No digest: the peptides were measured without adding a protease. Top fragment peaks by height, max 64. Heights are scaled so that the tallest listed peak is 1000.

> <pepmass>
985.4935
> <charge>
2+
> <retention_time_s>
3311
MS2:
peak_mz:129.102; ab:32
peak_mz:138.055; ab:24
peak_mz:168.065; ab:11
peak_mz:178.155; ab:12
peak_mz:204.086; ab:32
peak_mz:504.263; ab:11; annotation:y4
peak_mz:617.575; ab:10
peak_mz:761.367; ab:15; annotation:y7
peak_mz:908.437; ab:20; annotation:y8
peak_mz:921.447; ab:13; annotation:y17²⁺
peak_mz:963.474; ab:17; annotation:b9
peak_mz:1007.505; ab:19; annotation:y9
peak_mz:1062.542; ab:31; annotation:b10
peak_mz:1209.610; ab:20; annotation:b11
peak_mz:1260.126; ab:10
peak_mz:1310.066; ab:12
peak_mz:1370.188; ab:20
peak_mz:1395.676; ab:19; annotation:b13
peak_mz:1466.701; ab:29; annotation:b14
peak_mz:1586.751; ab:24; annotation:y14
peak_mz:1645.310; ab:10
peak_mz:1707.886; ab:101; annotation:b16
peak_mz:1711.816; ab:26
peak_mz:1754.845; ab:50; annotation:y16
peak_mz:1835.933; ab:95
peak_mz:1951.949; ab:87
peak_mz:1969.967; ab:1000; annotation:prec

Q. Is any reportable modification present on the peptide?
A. No reportable modification.

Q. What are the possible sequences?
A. KSPASDTYIVFGEAKIED - 99%

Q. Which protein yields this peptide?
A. Nascent polypeptide-associated complex subunit alpha (NACA, Q5E9A1), residues 113 to 130.

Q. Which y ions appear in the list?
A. y4, y7, y8, y9, y14, y16 and y17.

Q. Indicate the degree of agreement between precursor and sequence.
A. The m/z calculates to 985.4913, so the error is +2.2 ppm.